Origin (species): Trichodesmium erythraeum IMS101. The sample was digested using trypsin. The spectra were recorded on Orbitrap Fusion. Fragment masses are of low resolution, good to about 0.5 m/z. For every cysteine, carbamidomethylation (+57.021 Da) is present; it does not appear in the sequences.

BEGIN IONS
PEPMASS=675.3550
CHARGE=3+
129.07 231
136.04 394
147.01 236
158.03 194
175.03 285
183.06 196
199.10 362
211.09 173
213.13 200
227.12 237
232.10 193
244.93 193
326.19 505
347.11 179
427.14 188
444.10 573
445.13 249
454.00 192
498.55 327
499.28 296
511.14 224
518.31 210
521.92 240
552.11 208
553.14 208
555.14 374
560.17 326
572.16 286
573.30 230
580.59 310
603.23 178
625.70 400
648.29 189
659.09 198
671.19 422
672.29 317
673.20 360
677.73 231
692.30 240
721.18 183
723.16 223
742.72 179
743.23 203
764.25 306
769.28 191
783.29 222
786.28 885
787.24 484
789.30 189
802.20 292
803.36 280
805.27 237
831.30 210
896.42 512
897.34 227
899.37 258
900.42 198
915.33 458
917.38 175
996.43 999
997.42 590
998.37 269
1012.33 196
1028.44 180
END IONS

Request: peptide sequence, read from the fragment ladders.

The 3+ precursor ion, m/z 675.3550, has neutral mass 2023.043 Da.

y ions read from the C-terminal end; the starting point is water plus a proton (19.018):
y1 175.03: +156.01 = R
y3 347.11: +172.08 = a mass that would fit A + T, or D + G
y4 444.10: +96.99 = P
y5 572.16: +128.06 = K/Q
y6 671.19: +99.03 = V
y7 786.28: +115.09 = D
y8 899.37: +113.09 = L/I
y9 996.43: +97.06 = P
How far from the last y ion to MH+? 1027.62 = an unassigned stretch

b series, N-terminal end first, starting from the mass of a proton (1.007):
b(n) 560.17: +559.16 = an unassigned stretch
b(n) 673.20: +113.03 = L/I
b(n) 802.20: +129.00 = E
b(n) 915.33: +113.13 = L/I
b(n) 1028.44: +113.11 = L/I

Together the steps give (559.16 Da)LELLPLDV(K/Q)P(172.08 Da)R, with each open stretch written as its mass. Any L could be I.

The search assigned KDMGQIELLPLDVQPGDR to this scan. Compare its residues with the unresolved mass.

The gap of 559.16 is KDMGQ, calculated 559.242.
The gap of 172.08 is GD, calculated 172.048.
Whole peptide: calculated 2023.041 Da, measured 2023.043.

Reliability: 99%
Matched peaks: y1 +R 175.03 | y3 +GD 347.11 | y4 +P 444.10 | y5 +Q 572.16 | y6 +V 671.19 | y7 +D 786.28 | y8 +L 899.37 | y9 +P 996.43 | y9(2+) 498.55 | b5 560.17 | b6 +I 673.20 | b7 +E 802.20 | b8 +L 915.33 | b9 +L 1028.44 | b12(2+) +PLD 677.73 | y1-NH3 158.03 | y7-NH3 769.28 | y7+i 787.24 | y9+i 997.42